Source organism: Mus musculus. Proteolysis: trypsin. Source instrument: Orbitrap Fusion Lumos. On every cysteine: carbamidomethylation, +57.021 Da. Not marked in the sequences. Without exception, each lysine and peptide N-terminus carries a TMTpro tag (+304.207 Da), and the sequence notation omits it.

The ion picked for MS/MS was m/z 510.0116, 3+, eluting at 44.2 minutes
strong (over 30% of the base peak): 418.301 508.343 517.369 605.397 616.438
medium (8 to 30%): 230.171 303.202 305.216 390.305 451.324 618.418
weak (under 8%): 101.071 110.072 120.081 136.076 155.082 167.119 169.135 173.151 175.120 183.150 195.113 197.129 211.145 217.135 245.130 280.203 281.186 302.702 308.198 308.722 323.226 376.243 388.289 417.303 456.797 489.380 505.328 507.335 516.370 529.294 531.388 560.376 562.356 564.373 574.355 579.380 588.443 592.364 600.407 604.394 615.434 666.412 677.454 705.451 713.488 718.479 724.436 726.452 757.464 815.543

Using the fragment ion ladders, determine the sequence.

The precursor's neutral mass is 1527.013 Da, given m/z 510.0116 and charge 3+.

y ladder (C-terminus first), start = water + proton (19.018):
y1 451.324: +432.306 = K(+304.21)
y2 508.343: +57.019 = G
y3 605.397: +97.054 = P
y4 718.479: +113.082 = L/I
From: last y ion; to: whole peptide (MH+); difference: 809.54 = a gap, left open

The b series is read from the N-terminus and starts from a proton (1.007):
b1 418.301: +417.294 = L/I with the terminal +304.21
b2 517.369: +99.068 = V
b3 616.438: +99.069 = V
b4 713.488: +97.050 = P

b 713.488 plus y 718.479 differs from the neutral mass plus two protons by 97.06 = P

The matched peptide reads IVVPPLPGK and has a calculated mass of 1527.005 Da. Telling L from I takes more than these masses.

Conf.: confident
Identified fragments: y1 = 451.32, y2 = 508.34, y3 = 605.40, y3 2+ = 303.20, y4 = 718.48, y6 2+ = 456.80, b1 = 418.30, b2 = 517.37, b3 = 616.44, b4 = 713.49, a1 = 390.31, a3 = 588.44, int. PG = 155.08, int. PP-CO = 167.12, int. VP-CO = 169.14, int. PL-CO = 183.15, int. PP = 195.11, int. VP = 197.13, int. PL = 211.15, int. PPL = 308.20, tag ion = 305.22